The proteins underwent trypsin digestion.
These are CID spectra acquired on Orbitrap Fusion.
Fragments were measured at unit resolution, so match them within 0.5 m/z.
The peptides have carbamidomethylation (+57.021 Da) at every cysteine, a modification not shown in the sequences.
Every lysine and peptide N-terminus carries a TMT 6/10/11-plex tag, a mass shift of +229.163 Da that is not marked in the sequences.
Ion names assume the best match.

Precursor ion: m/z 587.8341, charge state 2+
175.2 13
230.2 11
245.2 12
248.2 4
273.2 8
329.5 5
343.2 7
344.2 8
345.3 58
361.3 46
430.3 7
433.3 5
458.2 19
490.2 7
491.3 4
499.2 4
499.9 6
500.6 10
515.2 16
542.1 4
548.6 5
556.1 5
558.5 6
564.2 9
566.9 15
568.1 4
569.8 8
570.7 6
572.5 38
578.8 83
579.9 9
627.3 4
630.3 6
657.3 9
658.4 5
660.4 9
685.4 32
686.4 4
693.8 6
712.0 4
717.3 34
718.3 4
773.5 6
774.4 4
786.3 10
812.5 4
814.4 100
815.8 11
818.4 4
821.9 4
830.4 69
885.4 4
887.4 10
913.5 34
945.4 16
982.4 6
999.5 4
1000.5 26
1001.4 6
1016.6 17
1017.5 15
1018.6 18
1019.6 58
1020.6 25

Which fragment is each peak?
175.2  y1 +R
361.3  y3 +VS
490.2  y4 +E
660.4  y6 +GI
717.3  y7 +G
830.4  y8 +L
345.3  b1 +D
458.2  b2 +L
515.2  b3 +G
572.5  b4 +G
685.4  b5 +I
814.4  b6 +E
913.5  b7 +V
1000.5  b8 +S
343.2  y3-H2O
344.2  y3-NH3
812.5  y8-H2O
430.3  a2
578.8  p-H2O++
686.4  b5 isotope
718.3  y7 isotope
1001.4  b8 isotope

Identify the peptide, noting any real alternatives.
DLGGIEVSR
Match probability: 99%
Other possibilities: none in contention

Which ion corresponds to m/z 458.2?
The identity of the m/z 458.2 peak is b2: the first 2 residues (DL), charge 1+.

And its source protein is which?
Glucosamine-6-phosphate deaminase (PAPYR_5649, A0ABQ8UHG3), residues 257 to 265.

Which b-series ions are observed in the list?
b1, b2, b3, b4, b5, b6, b7 and b8.